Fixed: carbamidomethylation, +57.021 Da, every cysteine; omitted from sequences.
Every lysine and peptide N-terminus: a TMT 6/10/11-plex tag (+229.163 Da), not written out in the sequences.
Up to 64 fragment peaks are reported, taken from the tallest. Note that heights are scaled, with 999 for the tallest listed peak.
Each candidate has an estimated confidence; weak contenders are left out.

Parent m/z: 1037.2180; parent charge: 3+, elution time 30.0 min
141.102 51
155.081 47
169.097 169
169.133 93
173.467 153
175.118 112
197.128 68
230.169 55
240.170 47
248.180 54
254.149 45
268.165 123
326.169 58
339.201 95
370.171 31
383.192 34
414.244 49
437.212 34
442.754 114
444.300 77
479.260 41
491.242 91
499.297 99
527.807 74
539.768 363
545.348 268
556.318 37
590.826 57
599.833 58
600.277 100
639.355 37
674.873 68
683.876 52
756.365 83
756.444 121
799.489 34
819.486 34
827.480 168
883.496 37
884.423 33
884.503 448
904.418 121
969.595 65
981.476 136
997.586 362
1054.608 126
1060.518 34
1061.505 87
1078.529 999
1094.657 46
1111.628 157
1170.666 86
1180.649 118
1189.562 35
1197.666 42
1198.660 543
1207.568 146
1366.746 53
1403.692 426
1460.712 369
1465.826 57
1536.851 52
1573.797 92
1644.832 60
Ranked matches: {"TITPNAGIGGSPAVALGPVEPPQGVYFDR": "99%"}
Elemental formula: C138[13C]4H222N35[15N]O42; Calculated mass: 3108.6447 Da; Precursor mass error: -4.0 ppm; Bonds covered: 22 of 28
Assignments: 141.102 int. PA-CO; 155.081 int. GP; 169.097 int. PA; 169.133 int. PV-CO; 175.118 y1; 197.128 int. PV; 230.169 tag ion; 254.149 int. GPV; 268.165 int. PAV; 326.169 int. PVE; 339.201 int. PAVA; 370.171 y6-NH3 2+; 383.192 int. GPVE; 437.212 y3; 444.300 b2; 479.260 int. PPQGV; 491.242 y8 2+; 539.768 y9 2+; 545.348 b3; 600.277 y4; 756.365 y6; 756.444 b5; 799.489 a6; 827.480 b6; 884.423 y7; 884.503 b7; 969.595 a8; 981.476 y8; 997.586 b8; 1054.608 b9; 1060.518 y9-H2O; 1061.505 y9-NH3; 1078.529 y9; 1111.628 b10; 1170.666 a11; 1180.649 b11-H2O; 1189.562 y10-H2O; 1198.660 b11; 1207.568 y10; 1366.746 b13; 1403.692 y12; 1460.712 y13; 1465.826 b14; 1536.851 b15; 1573.797 y14; 1644.832 y15

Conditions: Source organism: Thermochaetoides thermophila. Sample details: strain: CGMCC 3.17990; material: mycelium; medium: CCM medium; time: 3 days growth; temperature: 30, 50 and 55 °C mixed in one TMT set; fraction: 10. For digestion, trypsin was used. Fragment spectra were generated by HCD and measured on Q Exactive Plus.